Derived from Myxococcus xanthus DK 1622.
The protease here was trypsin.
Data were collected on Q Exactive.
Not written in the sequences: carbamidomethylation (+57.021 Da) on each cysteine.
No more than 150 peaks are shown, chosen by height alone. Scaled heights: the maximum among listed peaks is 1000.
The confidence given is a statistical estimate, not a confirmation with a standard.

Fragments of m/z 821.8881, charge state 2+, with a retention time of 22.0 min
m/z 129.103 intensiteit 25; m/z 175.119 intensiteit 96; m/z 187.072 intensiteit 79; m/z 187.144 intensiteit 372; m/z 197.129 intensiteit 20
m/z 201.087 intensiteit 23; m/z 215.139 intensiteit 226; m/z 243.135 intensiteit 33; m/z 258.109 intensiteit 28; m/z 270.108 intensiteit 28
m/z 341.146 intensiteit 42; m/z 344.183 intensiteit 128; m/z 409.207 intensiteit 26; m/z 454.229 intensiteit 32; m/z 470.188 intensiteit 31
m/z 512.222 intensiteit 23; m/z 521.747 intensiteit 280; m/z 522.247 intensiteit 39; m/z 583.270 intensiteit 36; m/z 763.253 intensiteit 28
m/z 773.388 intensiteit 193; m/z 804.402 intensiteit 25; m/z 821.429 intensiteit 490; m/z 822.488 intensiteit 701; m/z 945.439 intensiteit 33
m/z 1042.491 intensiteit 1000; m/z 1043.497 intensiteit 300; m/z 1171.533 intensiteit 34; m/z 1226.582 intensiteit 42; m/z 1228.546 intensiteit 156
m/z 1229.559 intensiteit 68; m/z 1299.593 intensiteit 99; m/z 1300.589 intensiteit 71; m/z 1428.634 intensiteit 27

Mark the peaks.
175.119: y1, 773.388: y7, 945.439: y9, 1042.491: y10, 521.747: y10^2, 1171.533: y11, 1228.546: y12, 1299.593: y13, 1428.634: y14, 215.139: b2, 344.183: b3, 197.129: b2-H2O, 454.229: b5-H2O, 583.270: b6-H2O, 187.144: a2, 187.072: internal GE, 201.087: internal EA, 243.135: internal LE, 258.109: internal QE, 270.108: internal PGD, 341.146: internal GEPG, 522.247: y10^2 13C, 1043.497: y10 13C, 1229.559: y12 13C, 1300.589: y13 13C

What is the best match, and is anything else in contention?
TLEAGEPGDGGQEQVR (prob. 0.99)

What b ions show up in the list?
b2 and b3.

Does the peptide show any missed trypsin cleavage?
Zero.